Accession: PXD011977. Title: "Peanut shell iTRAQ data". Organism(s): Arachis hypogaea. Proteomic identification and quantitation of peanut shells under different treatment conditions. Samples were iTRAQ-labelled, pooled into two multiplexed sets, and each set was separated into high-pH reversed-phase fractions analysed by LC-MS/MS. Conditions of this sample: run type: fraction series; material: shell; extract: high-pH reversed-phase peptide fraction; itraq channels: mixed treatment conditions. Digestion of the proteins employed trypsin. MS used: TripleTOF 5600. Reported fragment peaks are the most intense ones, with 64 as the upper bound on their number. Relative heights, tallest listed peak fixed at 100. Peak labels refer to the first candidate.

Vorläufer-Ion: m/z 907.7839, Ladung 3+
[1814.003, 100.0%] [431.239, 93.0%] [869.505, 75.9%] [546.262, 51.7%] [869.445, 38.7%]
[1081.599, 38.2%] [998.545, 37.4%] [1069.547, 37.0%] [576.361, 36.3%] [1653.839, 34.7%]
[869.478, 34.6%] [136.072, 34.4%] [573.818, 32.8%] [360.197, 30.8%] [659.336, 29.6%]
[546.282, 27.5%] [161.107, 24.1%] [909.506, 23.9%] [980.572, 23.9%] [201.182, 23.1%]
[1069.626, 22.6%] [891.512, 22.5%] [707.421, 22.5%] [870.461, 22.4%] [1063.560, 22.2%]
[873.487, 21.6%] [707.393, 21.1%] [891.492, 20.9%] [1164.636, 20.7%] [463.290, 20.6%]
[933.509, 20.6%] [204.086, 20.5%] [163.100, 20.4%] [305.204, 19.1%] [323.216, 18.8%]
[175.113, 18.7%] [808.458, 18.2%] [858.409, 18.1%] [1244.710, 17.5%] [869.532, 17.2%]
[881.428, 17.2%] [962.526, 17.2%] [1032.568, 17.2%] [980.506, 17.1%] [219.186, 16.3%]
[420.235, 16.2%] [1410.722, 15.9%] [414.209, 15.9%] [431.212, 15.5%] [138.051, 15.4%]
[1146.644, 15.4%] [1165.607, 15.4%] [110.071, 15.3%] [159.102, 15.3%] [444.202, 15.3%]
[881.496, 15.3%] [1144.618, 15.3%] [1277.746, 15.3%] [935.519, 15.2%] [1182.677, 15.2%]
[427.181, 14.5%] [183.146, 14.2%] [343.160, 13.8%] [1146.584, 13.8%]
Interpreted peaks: 431.239 = y4, 1081.599 = b8, 576.361 = b3, 1653.839 = b13, 360.197 = y3, 909.506 = b6, 1063.560 = b8-H2O, 707.393 = b4, 891.492 = b6-H2O, 1164.636 = b9-H2O, 463.290 = b2, 808.458 = b5, 962.526 = b7-H2O, 980.506 = y9-NH3, 1410.722 = b11, 414.209 = y4-NH3, 1165.607 = y22^2+, 343.160 = int(LDN)
Proposed peptides:
  (itraq8)-SAIMTTATTLDNEAEPLLNAANR 0.99
Modified residues: an iTRAQ 8-plex tag on the N-terminus
Formula: C107[13C]7H193N32[15N]O41S
Monoisotopic mass: 2720.3958 Da
Matched intensity: 30%
Cleavages seen: 11 of 22
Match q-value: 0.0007